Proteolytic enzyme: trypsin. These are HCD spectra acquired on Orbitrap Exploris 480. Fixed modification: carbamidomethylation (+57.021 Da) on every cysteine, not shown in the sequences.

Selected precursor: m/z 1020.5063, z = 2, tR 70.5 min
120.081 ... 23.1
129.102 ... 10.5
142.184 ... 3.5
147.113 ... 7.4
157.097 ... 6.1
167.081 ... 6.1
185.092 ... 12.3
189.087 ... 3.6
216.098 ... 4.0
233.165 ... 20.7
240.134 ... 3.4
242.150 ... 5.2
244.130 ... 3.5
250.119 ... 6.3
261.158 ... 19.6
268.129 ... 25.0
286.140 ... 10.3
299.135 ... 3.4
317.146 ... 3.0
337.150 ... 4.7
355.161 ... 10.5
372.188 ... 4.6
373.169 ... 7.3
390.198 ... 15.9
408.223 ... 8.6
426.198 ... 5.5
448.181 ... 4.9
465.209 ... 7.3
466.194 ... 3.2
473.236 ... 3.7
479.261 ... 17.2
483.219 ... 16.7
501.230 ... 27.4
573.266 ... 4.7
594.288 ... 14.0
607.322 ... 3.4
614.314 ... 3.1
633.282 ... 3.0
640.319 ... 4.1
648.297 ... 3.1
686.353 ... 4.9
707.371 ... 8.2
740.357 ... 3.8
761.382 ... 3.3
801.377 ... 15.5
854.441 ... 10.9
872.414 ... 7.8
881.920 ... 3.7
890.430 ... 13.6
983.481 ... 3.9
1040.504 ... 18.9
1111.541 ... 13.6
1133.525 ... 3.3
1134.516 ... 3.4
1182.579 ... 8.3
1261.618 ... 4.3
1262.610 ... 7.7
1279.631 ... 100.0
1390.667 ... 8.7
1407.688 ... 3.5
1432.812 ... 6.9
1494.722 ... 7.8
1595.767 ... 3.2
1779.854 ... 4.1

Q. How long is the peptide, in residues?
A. The peptide has 19 residues.

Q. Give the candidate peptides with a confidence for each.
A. LFPSTSQPAAGEFLDAFNK
Conf.: very high

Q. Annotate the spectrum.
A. 120.08 immonium F, 129.10 y1-H2O, 147.11 y1, 157.10 PS-CO internal, 167.08 PS-H2O internal, 185.09 PS internal, 189.09 ST internal, 216.10 SQ internal, 233.17 a2, 240.13 PAA internal, 244.13 y2-NH3, 261.16 b2, 268.13 PST-H2O internal, 286.14 PST internal, 299.14 TSQ-H2O internal, 317.15 TSQ internal, 373.17 PSTS internal, 408.22 y3, 426.20 PAAGE internal, 448.18 DAFN internal, 479.26 y4, 501.23 PSTSQ internal, 573.27 PAAGEF internal, 594.29 y5, 640.32 y12++, 707.37 y6, 761.38 b7, 854.44 y7, 881.92 y17-NH3++, 890.43 y17++, 983.48 y8, 1040.50 y9, 1111.54 y10, 1182.58 y11, 1261.62 y12-H2O, 1262.61 y12-NH3, 1279.63 y12, 1390.67 y13-NH3, 1407.69 y13, 1494.72 y14, 1595.77 y15, 1779.85 b17